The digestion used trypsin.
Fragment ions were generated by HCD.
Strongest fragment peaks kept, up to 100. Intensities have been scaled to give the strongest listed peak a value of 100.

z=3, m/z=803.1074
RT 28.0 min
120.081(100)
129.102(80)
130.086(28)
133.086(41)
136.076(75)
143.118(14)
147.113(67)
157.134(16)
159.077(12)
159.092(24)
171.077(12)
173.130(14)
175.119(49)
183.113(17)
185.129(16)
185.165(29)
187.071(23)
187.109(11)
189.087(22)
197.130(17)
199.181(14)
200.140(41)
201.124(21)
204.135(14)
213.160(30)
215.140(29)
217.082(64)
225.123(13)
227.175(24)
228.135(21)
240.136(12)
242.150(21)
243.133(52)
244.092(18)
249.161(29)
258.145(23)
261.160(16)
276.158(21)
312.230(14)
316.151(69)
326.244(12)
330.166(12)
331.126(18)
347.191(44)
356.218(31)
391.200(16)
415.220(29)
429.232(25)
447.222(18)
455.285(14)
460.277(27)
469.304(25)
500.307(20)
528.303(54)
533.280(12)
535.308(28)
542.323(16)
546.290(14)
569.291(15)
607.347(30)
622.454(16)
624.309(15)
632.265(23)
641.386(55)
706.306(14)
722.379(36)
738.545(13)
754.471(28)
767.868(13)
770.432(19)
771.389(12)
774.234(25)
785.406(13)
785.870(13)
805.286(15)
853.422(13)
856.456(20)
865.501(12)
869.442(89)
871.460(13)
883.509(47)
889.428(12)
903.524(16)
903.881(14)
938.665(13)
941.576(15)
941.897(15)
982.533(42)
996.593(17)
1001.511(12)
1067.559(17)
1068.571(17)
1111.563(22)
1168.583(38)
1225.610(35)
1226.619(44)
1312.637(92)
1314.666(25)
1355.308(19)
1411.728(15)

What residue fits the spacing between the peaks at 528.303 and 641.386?
Observed 113.083, residue mass 113.084, matched to leucine or isoleucine (L/I).

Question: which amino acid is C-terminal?
Lysine (K)

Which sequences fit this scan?
1) TDVVLILELVSGGELFDFLAEK	0.99

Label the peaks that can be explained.
120.08 = F immonium, 129.10 = y1-H2O, 130.09 = y1-NH3, 147.11 = y1, 157.13 = int. LA-CO, 159.08 = int. GE-CO, 185.13 = int. LA, 185.17 = int. VL-CO, 187.07 = int. GE, 187.11 = int. VS, 189.09 = a2, 199.18 = int. LI-CO, 213.16 = int. VL, 215.14 = int. LE-CO, 217.08 = b2, 225.12 = int. LE-H2O, 227.18 = int. LI, 243.13 = int. LE, 244.09 = int. GGE, 258.15 = y2-H2O, 261.16 = int. LF, 276.16 = y2, 312.23 = int. VVL, 316.15 = b3, 326.24 = int. VLI, 330.17 = y3-NH3, 331.13 = int. SGGE, 347.19 = y3, 356.22 = int. ILE, 415.22 = b4, 429.23 = int. ELVS, 447.22 = int. GELF, 455.29 = int. LELV, 460.28 = y4, 469.30 = int. LILE, 500.31 = a5, 528.30 = b5, 607.35 = y5, 641.39 = b6, 722.38 = y6, 754.47 = b7, 865.50 = b8-H2O, 869.44 = y7, 883.51 = b8, 982.53 = y8, 996.59 = b9, 1111.56 = y9, 1168.58 = y10, 1225.61 = y11, 1226.62 = y11 M+1, 1312.64 = y12, 1411.73 = y13

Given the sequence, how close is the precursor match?
Using the theoretical m/z of 803.1051, one obtains an error of +2.9 ppm.

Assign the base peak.
m/z 120.081 is identified as F immonium, representing the immonium ion of phenylalanine.

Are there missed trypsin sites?
Missed sites: 0.